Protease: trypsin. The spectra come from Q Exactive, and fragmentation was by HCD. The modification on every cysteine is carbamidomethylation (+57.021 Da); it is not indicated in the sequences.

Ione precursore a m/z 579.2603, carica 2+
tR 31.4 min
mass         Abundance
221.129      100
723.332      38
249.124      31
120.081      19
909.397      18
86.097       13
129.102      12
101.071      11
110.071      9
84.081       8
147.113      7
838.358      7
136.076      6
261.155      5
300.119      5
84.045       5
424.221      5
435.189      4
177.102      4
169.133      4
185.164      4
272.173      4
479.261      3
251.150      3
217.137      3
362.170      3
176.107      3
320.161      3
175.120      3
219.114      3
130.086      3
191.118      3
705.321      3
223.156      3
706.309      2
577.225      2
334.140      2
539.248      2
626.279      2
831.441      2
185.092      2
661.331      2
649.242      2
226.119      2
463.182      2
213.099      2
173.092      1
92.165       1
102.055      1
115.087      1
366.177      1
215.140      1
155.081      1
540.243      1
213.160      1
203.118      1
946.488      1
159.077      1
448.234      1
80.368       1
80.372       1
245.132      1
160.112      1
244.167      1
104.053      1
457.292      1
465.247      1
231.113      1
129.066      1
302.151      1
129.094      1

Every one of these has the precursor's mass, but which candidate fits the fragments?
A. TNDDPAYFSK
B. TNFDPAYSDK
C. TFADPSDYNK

C

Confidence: 99%
Peak identities: 147.113 y1, 261.155 y2, 424.221 y3, 539.248 y4, 626.279 y5, 723.332 y6, 362.170 y6++, 838.358 y7, 909.397 y8, 249.124 b2, 320.161 b3, 435.189 b4, 129.102 y1-H2O, 130.086 y1-NH3, 705.321 y6-H2O, 706.309 y6-NH3, 231.113 b2-H2O, 302.151 b3-H2O, 221.129 a2, 185.092 int(PS), 191.118 int(FA-CO), 219.114 int(FA), 300.119 int(DPS), 334.140 int(FAD), 463.182 int(PSDY), 577.225 int(PSDYN), 84.081 imm K-NH3, 120.081 imm F, 136.076 imm Y